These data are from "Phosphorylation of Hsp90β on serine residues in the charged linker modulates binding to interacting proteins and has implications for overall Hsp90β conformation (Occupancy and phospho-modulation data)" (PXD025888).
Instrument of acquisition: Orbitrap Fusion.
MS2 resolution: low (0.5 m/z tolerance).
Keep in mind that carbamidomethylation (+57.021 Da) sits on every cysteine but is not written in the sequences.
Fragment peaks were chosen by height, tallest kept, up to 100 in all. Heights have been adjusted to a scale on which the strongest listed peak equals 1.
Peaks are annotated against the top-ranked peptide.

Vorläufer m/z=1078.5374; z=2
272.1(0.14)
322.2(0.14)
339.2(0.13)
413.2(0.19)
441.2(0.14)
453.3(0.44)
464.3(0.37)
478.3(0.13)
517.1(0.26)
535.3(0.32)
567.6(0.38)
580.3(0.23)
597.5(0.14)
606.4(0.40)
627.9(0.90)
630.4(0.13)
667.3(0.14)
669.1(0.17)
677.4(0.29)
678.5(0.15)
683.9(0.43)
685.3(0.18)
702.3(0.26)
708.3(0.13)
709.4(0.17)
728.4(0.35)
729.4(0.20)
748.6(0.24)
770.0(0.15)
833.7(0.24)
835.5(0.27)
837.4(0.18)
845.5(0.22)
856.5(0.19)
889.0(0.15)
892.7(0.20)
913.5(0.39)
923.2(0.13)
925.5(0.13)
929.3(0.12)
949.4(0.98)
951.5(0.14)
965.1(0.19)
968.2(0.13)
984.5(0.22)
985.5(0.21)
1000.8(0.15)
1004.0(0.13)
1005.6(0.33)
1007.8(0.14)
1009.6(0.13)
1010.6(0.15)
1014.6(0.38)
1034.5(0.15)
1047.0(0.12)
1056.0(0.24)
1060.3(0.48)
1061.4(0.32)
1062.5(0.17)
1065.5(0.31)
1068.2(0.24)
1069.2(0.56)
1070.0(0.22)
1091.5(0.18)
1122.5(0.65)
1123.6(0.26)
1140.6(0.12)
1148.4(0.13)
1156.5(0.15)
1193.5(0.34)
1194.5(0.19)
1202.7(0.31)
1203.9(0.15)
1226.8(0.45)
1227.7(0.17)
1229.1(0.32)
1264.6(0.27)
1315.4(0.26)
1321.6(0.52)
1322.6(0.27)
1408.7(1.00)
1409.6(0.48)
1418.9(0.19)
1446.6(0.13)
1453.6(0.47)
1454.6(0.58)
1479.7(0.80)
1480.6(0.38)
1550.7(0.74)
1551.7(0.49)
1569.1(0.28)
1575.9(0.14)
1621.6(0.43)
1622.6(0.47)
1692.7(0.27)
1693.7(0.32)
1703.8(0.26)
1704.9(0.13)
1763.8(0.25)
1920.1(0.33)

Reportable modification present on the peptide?
Reportable modification: yes; a heavy SILAC label on K2 and a heavy SILAC label on R30.

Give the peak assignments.
y20 = 1408.7 | y21 = 1479.7 | y22 = 1550.7 | y16 = 1122.5 | precursor-H2O++ = 1069.2 | y19 = 1321.6 | y22 iso1 = 1551.7 | y20 iso1 = 1409.6 | y23 iso1 = 1622.6 | y5 = 453.3 | y23 = 1621.6 | b8 = 606.4 | y21 iso1 = 1480.6 | b6 = 464.3 | y17 = 1193.5 | b7 = 535.3 | y24 iso1 = 1693.7 | y15 = 1065.5 | b9 = 677.4 | y19 iso1 = 1322.6 | y24 = 1692.7 | b11 = 835.5 | y18 = 1264.6 | y16 iso1 = 1123.6 | b25 = 1703.8 | y25 = 1763.8 | y17 iso1 = 1194.5 | y11 = 837.4 | b15 = 1091.5 | y9 = 709.4 | b14 = 1034.5 | b9 iso1 = 678.5 | b4 = 322.2 | y13 = 951.5 | y17++ = 597.5 | b25 iso1 = 1704.9 | b16 = 1148.4

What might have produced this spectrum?
GK[+8.0142]GAAAAAAASGAAGGGGGGAGAGAPGGGR[+10.0083]
Est. probability: 99%